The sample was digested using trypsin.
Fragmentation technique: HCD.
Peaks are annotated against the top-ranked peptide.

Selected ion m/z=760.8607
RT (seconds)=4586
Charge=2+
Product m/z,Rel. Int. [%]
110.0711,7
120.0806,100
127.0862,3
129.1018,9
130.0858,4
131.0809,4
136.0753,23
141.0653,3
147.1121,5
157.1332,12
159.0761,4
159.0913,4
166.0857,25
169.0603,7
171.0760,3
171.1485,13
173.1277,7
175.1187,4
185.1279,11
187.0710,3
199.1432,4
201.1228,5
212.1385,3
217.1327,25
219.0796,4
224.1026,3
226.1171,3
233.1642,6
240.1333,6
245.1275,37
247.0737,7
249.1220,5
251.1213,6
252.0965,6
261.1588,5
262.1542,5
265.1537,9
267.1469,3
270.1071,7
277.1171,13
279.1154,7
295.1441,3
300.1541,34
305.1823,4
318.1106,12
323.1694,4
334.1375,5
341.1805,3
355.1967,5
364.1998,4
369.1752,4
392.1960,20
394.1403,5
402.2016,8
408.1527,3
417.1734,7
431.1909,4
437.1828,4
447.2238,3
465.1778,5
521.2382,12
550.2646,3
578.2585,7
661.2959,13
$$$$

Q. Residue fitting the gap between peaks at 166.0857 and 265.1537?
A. The match is valine (V): gap 99.0680, residue mass 99.0684.

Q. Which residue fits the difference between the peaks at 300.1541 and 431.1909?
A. Here the gap is 131.0368, a match for methionine (M) with its residue mass of 131.0405.

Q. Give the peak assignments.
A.
166.0857 → y1
265.1537 → y2
185.1279 → b2
300.1541 → b3
431.1909 → b4
578.2585 → b5
157.1332 → a2
550.2646 → a5
318.1106 → ADM internal
334.1375 → FEG internal
392.1960 → FPF internal
394.1403 → DMF internal
465.1778 → ADMF internal
521.2382 → PFFE internal
120.0806 → immonium F

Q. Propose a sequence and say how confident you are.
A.
- IADMFPFFEGTVF | 0.99

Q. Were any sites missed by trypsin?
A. Missed sites: 0.